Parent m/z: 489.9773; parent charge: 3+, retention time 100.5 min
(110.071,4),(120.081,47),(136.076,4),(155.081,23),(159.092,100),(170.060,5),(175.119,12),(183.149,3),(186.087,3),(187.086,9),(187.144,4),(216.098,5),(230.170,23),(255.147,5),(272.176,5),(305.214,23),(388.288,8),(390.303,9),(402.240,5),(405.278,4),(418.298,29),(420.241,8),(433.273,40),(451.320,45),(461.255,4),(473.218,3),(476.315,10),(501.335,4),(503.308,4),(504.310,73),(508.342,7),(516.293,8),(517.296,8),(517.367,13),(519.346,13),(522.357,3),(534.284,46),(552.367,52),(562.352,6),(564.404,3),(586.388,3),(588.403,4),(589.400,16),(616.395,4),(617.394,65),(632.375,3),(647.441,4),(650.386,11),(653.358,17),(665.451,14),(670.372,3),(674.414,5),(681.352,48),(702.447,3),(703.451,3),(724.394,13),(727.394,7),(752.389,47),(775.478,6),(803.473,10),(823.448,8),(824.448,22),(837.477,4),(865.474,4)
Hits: {"[TMTpro]-QALWLTK[TMTpro]": "very strong, 99%"}
Mods: a TMTpro tag on the N-terminus and a TMTpro tag on K7
Formula: C57[13C]14H116N12[15N]4O16
Monoisotopic mass: 1466.9106 Da
Matched intensity: 46%
Bond coverage: 6 of 6
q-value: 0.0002
Organism: Homo sapiens
Measured neutral mass: 1466.910 Da
Residues whose order the peaks leave open: none
Assignments: 159.092 imm W | 305.214 tag ion | 405.278 a_1 | 433.273 b_1 | 451.320 y_1 | 476.315 a_2 | 504.310 b_2 | 552.367 y_2 | 589.400 a_3 | 617.394 b_3 | 647.441 y_3-H2O | 665.451 y_3 | 775.478 a_4 | 803.473 b_4

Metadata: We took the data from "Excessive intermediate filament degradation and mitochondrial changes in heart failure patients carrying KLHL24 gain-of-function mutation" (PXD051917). Species of origin: Homo sapiens. Proteins were cut into peptides with trypsin. Instrument: Orbitrap Exploris 480; fragmentation: HCD.